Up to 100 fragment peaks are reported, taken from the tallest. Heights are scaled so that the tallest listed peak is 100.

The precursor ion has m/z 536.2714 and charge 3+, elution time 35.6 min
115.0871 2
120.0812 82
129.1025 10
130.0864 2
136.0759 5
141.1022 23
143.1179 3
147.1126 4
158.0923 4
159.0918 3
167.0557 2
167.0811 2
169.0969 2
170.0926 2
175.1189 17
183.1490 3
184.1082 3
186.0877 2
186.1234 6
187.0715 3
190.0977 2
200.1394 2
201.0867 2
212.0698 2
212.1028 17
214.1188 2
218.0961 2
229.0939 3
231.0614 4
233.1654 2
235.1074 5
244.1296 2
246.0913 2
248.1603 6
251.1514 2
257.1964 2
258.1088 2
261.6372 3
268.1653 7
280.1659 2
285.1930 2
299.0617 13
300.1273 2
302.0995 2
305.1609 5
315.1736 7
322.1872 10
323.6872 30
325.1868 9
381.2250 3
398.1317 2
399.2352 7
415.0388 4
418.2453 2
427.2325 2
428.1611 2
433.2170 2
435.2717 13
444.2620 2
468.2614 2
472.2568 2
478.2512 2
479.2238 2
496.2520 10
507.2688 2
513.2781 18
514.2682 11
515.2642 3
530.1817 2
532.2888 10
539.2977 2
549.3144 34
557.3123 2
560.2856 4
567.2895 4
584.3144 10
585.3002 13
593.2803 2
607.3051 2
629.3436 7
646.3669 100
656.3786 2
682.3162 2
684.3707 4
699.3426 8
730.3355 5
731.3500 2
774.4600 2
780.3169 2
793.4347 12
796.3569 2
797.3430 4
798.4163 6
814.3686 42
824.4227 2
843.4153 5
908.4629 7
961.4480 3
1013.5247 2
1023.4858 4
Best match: [+57.0215]-KVNNADDFPNLFR (0.75); K[+57.0215]VNNADDFPNLFR (0.15)
Protein match: Acetyl-CoA carboxylase 1 (ACACA, Q13085); Location: 323-335; Observed mass: 1605.792 Da
Fragment matches (top candidate): imm(F) 120.0812; y1-NH3 158.0923; y1 175.1189; internal PN-CO 184.1082; internal NA 186.0877; b1 186.1234; internal AD 187.0715; internal PN 212.1028; internal VN 214.1188; internal NN 229.0939; internal DD 231.0614; a2 257.1964; b2-NH3 268.1653; b2 285.1930; internal ADD 302.0995; y2-NH3 305.1609; y5-NH3++ 315.1736; y2 322.1872; y5++ 323.6872; internal PNL 325.1868; b3-H2O 381.2250; b3 399.2352; y3-NH3 418.2453; y3 435.2717; internal FPNL 472.2568; b4-NH3 496.2520; b4 513.2781; y4-NH3 532.2888; y4 549.3144; b5-NH3 567.2895; b5 584.3144; y5-NH3 629.3436; y5 646.3669; b6-NH3 682.3162; b6 699.3426; y6 793.4347; b7-H2O 796.3569; b7-NH3 797.3430; b7 814.3686; y7 908.4629; y8 1023.4858

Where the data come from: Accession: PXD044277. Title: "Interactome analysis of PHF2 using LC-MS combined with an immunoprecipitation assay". The sample under study is from Homo sapiens. HepG2 cells transfected with Flag/SBP-PHF2; anti-Flag or streptavidin affinity pull-down; SDS-PAGE, in-gel reduction, alkylation and trypsin digestion; nanoLC (Easy nLC-1000) Q Exactive, data-dependent top-20 MS/MS, 70 min gradient. The sample: strain: HepG2; material: cells; genotype: overexpression of Flag/SBP-tagged PHF2; extract: streptavidin affinity pull-down; treatment: bait: Flag/SBP-PHF2. The proteins were cleaved with trypsin. Tandem mass spectra were obtained on Q Exactive by means of HCD fragmentation.